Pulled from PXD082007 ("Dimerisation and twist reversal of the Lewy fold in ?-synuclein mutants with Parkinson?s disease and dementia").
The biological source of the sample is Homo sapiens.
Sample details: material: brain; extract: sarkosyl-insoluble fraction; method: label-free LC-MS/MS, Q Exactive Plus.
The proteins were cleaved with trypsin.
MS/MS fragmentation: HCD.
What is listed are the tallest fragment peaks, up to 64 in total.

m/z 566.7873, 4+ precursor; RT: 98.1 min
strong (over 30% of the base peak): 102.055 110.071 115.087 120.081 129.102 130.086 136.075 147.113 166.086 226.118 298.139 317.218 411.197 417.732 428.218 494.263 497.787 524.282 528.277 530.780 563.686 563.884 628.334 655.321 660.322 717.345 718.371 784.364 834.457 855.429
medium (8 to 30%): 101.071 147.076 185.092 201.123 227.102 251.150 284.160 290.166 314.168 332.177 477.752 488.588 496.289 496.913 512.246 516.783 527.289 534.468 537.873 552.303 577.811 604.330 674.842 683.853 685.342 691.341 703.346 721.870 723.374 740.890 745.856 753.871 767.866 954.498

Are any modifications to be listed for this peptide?
Nope.

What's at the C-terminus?
Residue: lysine (K).

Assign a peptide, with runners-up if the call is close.
SSVHLMEPQTTVVHNATDGIK - firm

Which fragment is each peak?
immonium Q 101.071 | immonium E 102.055 | immonium H 110.071 | y1-H2O 129.102 | y1-NH3 130.086 | a2 147.076 | y1 147.113 | y3 317.218 | b4 411.197 | y8²⁺ 428.218 | y9²⁺ 477.752 | y14³⁺ 494.263 | a5 496.289 | b5 524.282 | y10²⁺ 527.289 | y11²⁺ 577.811 | y6 604.330 | y12²⁺ 628.334 | b6 655.321 | y13-NH3²⁺ 683.853 | y7 718.371 | y14²⁺ 740.890 | b7 784.364 | y8 855.429 | y9 954.498